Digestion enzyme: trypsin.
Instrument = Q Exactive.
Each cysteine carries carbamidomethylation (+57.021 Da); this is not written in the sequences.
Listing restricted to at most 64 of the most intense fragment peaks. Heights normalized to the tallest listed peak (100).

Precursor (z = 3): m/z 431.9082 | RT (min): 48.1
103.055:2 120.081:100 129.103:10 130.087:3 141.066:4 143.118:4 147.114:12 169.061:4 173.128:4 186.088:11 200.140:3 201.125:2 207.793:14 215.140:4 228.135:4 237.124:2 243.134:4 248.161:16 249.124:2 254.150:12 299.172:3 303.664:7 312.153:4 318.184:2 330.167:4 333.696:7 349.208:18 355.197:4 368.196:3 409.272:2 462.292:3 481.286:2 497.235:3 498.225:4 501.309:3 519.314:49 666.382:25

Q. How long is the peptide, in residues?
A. 12 residues.

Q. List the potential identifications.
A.
#1 ANLESLFGLTTK	0.99

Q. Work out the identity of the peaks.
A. {"120.081": "imm. F", "129.103": "y_1-H2O", "130.087": "y_1-NH3", "147.114": "y_1", "169.061": "b_2-NH3", "173.128": "int. SL-CO", "186.088": "b_2", "200.140": "int. NL-CO", "201.125": "int. SL", "215.140": "int. LT", "228.135": "int. NL", "243.134": "int. LE", "248.161": "y_2", "299.172": "b_3", "312.153": "int. LES-H2O", "318.184": "int. LFG", "330.167": "int. LES", "333.696": "y_6^2", "349.208": "y_3", "462.292": "y_4", "497.235": "b_5-H2O", "498.225": "b_5-NH3", "501.309": "y_5-H2O", "519.314": "y_5", "666.382": "y_6"}

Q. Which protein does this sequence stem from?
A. Phasin (PHA-granule associated protein) (VL15_23155, A0A0J5WHF0, Burkholderia cepacia), residues 15 to 26; it is shared, with other genes numbering 4.

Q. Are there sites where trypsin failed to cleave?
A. No missed sites.

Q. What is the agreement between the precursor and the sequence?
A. The theoretical value, m/z 431.9065, yields a relative error of +4.0 ppm.